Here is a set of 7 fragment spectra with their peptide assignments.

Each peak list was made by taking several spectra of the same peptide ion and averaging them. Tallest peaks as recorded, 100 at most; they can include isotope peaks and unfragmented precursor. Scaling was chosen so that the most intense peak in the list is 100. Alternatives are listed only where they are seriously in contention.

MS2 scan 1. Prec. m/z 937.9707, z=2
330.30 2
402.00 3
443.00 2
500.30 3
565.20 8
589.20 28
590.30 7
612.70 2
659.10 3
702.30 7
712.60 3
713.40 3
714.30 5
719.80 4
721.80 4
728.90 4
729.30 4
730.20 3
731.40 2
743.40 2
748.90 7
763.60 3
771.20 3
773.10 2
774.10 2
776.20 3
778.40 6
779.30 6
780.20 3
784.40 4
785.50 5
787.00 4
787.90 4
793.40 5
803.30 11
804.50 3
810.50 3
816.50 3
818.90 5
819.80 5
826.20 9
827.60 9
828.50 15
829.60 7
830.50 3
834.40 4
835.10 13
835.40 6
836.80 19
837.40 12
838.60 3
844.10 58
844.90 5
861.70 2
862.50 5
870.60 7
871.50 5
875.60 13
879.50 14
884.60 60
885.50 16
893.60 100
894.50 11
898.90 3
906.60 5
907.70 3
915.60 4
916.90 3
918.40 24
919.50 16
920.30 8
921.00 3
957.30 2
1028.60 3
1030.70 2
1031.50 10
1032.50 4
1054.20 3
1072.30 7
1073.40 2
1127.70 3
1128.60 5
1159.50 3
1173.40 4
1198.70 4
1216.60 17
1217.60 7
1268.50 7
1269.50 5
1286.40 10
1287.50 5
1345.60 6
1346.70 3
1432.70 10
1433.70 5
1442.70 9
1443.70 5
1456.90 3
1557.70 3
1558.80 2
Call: ISELSEGQIDTLRDEVA (very high)
Modified residues: none | Theoretical neutral mass: 1873.9269 Da | Protein's organism: Escherichia coli
Fragment ions: b16²⁺ (893.60), b16-H2O²⁺ (884.60), b15²⁺ (844.10), y5 (589.20), y8 (918.40), y11 (1216.60), y8+i (919.50), y7 (803.30), y13 (1432.70), y9 (1031.50), b13 (1442.70), b8-H2O (826.20), y11+i (1217.60), b12-H2O (1268.50), y6 (702.30), y5+i (590.30), y12 (1345.60), b13+i (1443.70), y13+i (1433.70), y9+i (1032.50), y10 (1159.50), y12+i (1346.70), b14 (1557.70), b14+i (1558.80)

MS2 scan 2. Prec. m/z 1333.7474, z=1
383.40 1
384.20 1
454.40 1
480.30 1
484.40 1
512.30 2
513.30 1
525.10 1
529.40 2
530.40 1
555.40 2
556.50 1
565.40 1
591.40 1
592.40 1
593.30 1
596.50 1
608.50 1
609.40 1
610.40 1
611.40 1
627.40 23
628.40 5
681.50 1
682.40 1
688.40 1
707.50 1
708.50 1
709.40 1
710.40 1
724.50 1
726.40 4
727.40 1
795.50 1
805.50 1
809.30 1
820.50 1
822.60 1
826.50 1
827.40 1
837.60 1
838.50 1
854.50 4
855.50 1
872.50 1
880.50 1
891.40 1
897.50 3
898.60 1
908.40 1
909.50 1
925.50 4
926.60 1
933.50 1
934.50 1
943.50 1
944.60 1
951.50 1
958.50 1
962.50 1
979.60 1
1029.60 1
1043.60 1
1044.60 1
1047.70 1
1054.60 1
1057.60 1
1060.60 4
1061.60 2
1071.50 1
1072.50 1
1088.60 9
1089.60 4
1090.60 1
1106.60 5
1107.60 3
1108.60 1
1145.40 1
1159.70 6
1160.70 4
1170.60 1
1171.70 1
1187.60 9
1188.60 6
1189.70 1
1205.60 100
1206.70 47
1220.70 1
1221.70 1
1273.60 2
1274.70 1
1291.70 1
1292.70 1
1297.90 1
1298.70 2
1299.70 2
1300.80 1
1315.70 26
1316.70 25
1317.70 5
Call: ILREDVQAYVK (very high)
Modified residues: none | Theoretical neutral mass: 1332.7402 Da | Protein's organism: Escherichia coli
Fragment ions: parent-H2O (1315.70), b5 (627.40), b9 (1088.60), b10 (1187.60), a10 (1159.70), b10+i (1188.60), b5+i (628.40), b9+i (1089.60), a9 (1060.60), b8 (925.50), b6 (726.40), b7 (854.50), a8 (897.50), b8+i (926.60), b7+i (855.50), b6+i (727.40)

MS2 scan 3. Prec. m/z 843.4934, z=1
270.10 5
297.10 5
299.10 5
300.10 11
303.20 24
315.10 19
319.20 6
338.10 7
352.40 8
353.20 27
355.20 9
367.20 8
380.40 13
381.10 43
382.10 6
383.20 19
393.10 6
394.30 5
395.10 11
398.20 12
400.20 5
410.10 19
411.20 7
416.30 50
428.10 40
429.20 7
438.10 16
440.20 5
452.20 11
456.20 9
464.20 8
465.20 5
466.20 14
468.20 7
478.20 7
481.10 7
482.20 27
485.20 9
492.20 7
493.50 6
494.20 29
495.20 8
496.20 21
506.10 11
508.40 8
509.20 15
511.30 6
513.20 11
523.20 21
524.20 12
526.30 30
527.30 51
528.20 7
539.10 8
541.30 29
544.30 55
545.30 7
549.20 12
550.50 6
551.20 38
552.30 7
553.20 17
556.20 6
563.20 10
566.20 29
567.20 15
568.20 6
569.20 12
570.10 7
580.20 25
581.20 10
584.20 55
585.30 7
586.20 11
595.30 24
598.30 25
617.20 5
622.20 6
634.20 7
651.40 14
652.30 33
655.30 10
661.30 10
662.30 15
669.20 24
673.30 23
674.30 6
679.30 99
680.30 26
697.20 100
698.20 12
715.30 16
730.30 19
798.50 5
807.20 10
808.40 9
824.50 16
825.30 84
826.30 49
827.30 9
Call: IGEQLGVK (very high)
Modified residues: none | Theoretical neutral mass: 842.4862 Da | Protein's organism: Escherichia coli
Fragment ions: b7-H2O (679.30), y5 (544.30), y5-NH3 (527.30), y4 (416.30), b4 (428.10), b5 (541.30), b7-H2O+i (680.30), b6 (598.30), b6-H2O (580.20), y3 (303.20), y6 (673.30), b5-H2O (523.20), y7 (730.30), b4-H2O (410.10), b3 (300.10), y6-H2O (655.30), b6-H2O+i (581.20), b4-H2O+i (411.20), b4+i (429.20), y5+i (545.30), y5-NH3+i (528.20), y6+i (674.30)

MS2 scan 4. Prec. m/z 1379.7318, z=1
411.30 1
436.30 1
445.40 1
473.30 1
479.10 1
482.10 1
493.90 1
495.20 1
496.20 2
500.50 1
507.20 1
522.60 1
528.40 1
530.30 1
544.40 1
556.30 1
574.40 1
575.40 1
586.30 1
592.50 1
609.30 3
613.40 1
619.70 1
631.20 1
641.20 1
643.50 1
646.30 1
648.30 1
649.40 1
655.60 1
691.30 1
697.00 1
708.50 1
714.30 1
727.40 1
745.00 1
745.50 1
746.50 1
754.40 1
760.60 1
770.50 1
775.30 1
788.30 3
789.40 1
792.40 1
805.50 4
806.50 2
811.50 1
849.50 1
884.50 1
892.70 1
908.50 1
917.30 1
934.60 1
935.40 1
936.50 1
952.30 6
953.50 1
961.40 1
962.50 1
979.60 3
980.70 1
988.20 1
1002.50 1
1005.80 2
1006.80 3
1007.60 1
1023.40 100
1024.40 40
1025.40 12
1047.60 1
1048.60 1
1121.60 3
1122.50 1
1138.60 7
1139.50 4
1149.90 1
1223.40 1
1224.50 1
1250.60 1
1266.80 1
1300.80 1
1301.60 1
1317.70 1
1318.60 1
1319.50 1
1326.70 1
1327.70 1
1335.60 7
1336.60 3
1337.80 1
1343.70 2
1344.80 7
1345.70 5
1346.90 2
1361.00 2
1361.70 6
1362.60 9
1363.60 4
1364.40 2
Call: LQDAFPVLYTGR (very high)
Modified residues: none | Theoretical neutral mass: 1378.7245 Da | Protein's organism: Escherichia coli
Fragment ions: y9 (1023.40), y9+i (1024.40), parent-NH3 (1362.60), y10 (1138.60), parent-H2O (1361.70), y7 (805.50), y10+i (1139.50), y7+i (806.50)

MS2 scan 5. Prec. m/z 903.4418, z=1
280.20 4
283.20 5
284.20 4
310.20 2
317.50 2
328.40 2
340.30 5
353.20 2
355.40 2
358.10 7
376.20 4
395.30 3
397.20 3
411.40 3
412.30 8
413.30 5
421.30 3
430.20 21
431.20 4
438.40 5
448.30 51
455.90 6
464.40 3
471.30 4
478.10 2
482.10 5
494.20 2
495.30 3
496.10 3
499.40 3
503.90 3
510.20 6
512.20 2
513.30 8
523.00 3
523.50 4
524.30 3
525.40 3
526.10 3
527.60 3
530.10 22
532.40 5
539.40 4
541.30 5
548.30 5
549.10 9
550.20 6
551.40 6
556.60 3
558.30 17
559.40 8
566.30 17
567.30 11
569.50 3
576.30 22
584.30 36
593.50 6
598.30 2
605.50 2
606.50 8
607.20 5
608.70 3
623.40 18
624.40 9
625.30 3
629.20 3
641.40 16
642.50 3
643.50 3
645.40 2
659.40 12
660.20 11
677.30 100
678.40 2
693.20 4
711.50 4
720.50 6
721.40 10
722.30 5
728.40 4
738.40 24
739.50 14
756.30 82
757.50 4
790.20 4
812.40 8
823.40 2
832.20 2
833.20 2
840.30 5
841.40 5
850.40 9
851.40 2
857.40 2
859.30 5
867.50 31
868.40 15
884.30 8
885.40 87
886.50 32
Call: LLTQQGDE (very high)
Modified residues: none | Theoretical neutral mass: 902.4345 Da | Protein's organism: Escherichia coli
Fragment ions: y6 (677.30), parent-H2O (885.40), b7 (756.30), y4 (448.30), b5 (584.30), b7-H2O (738.40), y5 (576.30), y4-H2O (430.20), b6-H2O (623.40), y5-H2O (558.30), b5-H2O (566.30), b6 (641.40), b7-H2O+i (739.50), y6-H2O (659.40), b6-H2O+i (624.40), y5-H2O+i (559.40), y4-H2O+i (431.20), b6+i (642.50), y6+i (678.40)

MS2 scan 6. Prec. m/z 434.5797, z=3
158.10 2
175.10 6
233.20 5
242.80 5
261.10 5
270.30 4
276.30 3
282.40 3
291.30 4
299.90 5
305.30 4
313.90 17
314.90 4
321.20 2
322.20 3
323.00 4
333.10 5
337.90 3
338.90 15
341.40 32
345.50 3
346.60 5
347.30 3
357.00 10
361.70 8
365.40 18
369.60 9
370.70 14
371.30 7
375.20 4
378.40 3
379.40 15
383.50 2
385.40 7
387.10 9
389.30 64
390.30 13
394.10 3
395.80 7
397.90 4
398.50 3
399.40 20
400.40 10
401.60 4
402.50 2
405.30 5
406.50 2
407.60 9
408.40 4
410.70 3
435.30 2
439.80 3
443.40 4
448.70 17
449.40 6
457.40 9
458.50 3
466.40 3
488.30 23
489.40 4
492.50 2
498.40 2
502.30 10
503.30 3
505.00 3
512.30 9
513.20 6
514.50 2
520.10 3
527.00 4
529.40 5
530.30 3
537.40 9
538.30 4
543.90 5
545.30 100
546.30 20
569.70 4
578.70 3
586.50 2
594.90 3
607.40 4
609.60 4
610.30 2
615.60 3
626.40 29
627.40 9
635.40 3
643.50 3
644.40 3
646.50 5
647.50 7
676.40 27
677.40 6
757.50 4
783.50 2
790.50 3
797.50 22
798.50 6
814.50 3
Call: LRELNMGVLEK (very high)
Modified residues: none | Theoretical neutral mass: 1300.7173 Da | Protein's organism: Escherichia coli
Fragment ions: y5 (545.30), y3 (389.30), b5 (626.40), y6 (676.40), y4 (488.30), b3 or b7-NH3²⁺ (399.40), y5+i (546.30), b5²⁺ (313.90), b6²⁺ (379.40), y6²⁺ (338.90), y3+i (390.30), b4 (512.30), b7²⁺ (407.60), b5+i (627.40), b8²⁺ (457.40), y6+i (677.40), b6 (757.50), y4+i (489.40), b2 (270.30), b7 (814.50), y7 (790.50)

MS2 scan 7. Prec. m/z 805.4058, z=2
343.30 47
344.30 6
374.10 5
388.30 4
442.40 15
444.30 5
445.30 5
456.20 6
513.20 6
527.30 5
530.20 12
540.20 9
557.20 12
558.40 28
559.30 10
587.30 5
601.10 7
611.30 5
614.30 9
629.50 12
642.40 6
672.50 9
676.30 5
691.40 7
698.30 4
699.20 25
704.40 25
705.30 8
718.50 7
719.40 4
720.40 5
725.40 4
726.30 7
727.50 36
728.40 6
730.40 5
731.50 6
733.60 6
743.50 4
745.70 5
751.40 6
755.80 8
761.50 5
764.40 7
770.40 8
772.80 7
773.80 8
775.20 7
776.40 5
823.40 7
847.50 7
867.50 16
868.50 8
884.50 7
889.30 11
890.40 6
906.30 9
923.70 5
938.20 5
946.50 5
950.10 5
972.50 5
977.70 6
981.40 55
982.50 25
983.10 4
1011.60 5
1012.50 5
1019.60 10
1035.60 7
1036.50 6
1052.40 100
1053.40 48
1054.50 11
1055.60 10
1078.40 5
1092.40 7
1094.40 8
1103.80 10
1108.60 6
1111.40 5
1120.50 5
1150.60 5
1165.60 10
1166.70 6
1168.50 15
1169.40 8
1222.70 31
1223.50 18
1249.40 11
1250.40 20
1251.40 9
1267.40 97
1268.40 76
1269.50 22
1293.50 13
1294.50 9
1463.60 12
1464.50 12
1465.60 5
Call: GVC(+57.02)AGIANYFDVPVK (very high)
Modified residues: carbamidomethylation on C3 | Theoretical neutral mass: 1608.7970 Da | Protein's organism: Escherichia coli
Fragment ions: y9 (1052.40), b12 (1267.40), b12+i (1268.40), y8 (981.40), y3 (343.30), y13²⁺ (727.50), y11 (1222.70), b6 (558.40), y8+i (982.50), y6 (704.40), b12-NH3 (1250.40), y11+i (1223.50), y7 (867.50), y4 (442.40), b11 (1168.50), y12 (1293.50), b14+i (1464.50), a6 (530.20), b7 (629.50), b14 (1463.60), y5 (557.20), b9-NH3 (889.30), y10 (1165.60), b6+i (559.30), b6-H2O or y5-NH3 (540.20), b12-NH3+i (1251.40), y12+i (1294.50), b9 (906.30), y7+i (868.50), b11+i (1169.40), y6+i (705.30), b8-NH3 (726.30), b9-NH3+i (890.40), y10+i (1166.70), b5 (445.30), b11-H2O (1150.60), b7-H2O (611.30), b8-H2O (725.40), b8 (743.50), b4 (388.30)

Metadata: The sample was obtained from Escherichia coli. Fragmentation by CID. Fragment masses are of low resolution, good to about 0.5 m/z.